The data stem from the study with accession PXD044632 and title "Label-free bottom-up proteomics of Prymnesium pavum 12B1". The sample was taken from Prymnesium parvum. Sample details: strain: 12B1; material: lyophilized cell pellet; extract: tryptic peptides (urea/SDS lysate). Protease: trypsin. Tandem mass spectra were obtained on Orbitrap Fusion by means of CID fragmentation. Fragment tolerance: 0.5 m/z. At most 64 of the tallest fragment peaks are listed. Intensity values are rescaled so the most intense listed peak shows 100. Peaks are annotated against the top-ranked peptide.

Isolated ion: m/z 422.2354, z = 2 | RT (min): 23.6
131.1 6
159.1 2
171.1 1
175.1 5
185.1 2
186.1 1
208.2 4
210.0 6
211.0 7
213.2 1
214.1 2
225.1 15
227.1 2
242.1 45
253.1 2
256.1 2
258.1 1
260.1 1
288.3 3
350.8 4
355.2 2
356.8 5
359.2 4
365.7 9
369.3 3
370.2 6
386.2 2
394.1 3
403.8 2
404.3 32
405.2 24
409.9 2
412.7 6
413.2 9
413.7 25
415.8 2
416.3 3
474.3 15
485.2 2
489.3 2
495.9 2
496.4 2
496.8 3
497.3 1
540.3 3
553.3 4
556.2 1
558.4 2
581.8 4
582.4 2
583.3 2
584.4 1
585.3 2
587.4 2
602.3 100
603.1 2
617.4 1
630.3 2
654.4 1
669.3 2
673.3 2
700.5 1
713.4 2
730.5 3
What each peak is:
- y1 +R, 175.1
- y2 +L, 288.3
- y3 +A, 359.2
- y4 +D, 474.3
- y5 +Q, 602.3
- y6 +Q, 730.5
- y6++, 365.7
- b2 +LQ, 242.1
- b3 +Q, 370.2
- b4 +D, 485.2
- b2-NH3, 225.1
- p-H2O++, 413.2
- y5 M+1, 603.1
Match: LQQDALR
Certainty: confident, 99%
Mods: none
Formula: C35H62N12O12
Monoisotopic mass: 842.4610 Da
Precursor mass error: -5.6 ppm
Explained intensity: 53%
Backbone bonds with an ion: 6 of 6
Protein match: pyruvate carboxylase (AB1Y20_022075, A0AB34JG84)
Protein positions: 325-331
Protein's organism: Prymnesium parvum